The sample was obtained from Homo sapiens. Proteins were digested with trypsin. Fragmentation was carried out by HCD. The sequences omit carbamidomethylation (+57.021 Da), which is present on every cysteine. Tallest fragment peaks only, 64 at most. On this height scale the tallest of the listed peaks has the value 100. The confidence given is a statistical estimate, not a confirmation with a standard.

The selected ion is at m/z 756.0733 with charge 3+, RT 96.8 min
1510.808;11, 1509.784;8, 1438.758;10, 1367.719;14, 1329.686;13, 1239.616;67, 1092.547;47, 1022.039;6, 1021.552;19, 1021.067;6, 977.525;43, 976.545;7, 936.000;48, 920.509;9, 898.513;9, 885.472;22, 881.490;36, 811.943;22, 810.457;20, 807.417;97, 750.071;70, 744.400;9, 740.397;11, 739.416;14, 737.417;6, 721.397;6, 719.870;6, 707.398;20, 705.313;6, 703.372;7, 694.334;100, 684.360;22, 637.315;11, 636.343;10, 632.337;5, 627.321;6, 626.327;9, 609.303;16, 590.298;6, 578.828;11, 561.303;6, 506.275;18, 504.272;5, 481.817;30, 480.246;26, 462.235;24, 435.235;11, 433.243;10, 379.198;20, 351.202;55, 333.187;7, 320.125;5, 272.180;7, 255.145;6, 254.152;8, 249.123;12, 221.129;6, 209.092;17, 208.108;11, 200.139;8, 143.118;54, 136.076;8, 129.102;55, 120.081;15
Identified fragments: 120.081 [Imm-F] | 136.076 [Imm-Y] | 200.139 [internal AK] | 208.108 [b2-H2O] | 209.092 [b2-NH3] | 221.129 [internal TF-CO] | 249.123 [internal TF] | 255.145 [a3] | 320.125 [internal FDG] | 379.198 [b4-NH3] | 433.243 [internal TFIA] | 435.235 [y3] | 462.235 [internal AKFD] | 480.246 [b5-NH3] | 506.275 [y4] | 578.828 [b11-H2O++] | 626.327 [b6-H2O] | 627.321 [b6-NH3] | 636.343 [b12-H2O++] | 637.315 [y5] | 684.360 [y12++] | 694.334 [y6] | 719.870 [y13++] | 721.397 [b14-H2O++] | 739.416 [b7-H2O] | 740.397 [b7-NH3] | 750.071 [precursor-H2O+++] | 807.417 [y7] | 810.457 [b8-H2O] | 811.943 [y15++] | 881.490 [b9-H2O] | 885.472 [y16++] | 920.509 [y8] | 936.000 [y17++] | 977.525 [y9] | 1021.067 [y19++] | 1092.547 [y10] | 1239.616 [y11] | 1329.686 [b13-NH3] | 1367.719 [y12] | 1438.758 [y13] | 1509.784 [y14]
Top candidate: QPGITFIAAKFDGILGMAYPR (99%)
Mods: none
Monoisotopic mass: 2265.1980 Da
Mass error: +0.0 ppm
Source protein: Cathepsin D (CTSD, P07339)
Position in protein: 185-205
Taxon: Homo sapiens
Measured neutral mass: 2265.198 Da
Stretches of unproven order: Q1-P2, G3-I4, Y19-R21